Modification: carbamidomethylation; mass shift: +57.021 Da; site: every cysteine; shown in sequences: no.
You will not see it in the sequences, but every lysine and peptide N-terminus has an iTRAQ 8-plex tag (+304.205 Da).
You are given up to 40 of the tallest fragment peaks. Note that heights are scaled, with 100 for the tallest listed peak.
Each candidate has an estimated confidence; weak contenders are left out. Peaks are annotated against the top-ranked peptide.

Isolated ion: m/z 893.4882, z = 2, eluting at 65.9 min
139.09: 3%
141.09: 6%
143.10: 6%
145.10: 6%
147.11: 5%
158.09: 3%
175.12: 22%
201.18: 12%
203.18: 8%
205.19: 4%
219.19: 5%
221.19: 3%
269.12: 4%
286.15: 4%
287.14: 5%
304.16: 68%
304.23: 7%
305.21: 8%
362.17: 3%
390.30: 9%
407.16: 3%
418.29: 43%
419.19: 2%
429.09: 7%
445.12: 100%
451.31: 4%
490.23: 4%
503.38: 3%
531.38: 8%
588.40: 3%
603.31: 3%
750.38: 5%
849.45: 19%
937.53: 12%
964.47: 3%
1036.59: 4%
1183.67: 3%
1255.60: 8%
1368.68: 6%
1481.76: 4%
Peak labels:
175.12 y1
304.16 y2
419.19 y3
490.23 y4
603.31 y5
750.38 y6
849.45 y7
964.47 y8
1255.60 y11
1368.68 y12
418.29 b1
531.38 b2
588.40 b3
937.53 b6
1036.59 b7
1183.67 b8
158.09 y1-NH3
286.15 y2-H2O
287.14 y2-NH3
390.30 a1
503.38 a2
362.17 internal FDV
407.16 internal GSFD
305.21 intact tag
Candidate peptides: {"LLGSFDVFIADER": "secure, 99%"}
Calculated monoisotopic mass: 1784.9616 Da
Error: +0.2 ppm
Intensity explained: 58%
Bond coverage: 11 of 12
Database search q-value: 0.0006
Source protein: Ribosomal L1 domain-containing protein 1 (Rsl1d1, Q7TQ86)
Position in protein: 117-129
Residues whose order the peaks leave open: S4-F5

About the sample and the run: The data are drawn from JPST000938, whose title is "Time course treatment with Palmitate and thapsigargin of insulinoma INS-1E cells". The sample originates from Rattus rattus. Experimental condition: material: INS-1E insulinoma cells; strain: INS-1E. The protease used was trypsin. Fragmentation by HCD; spectra measured on LTQ Orbitrap Velos.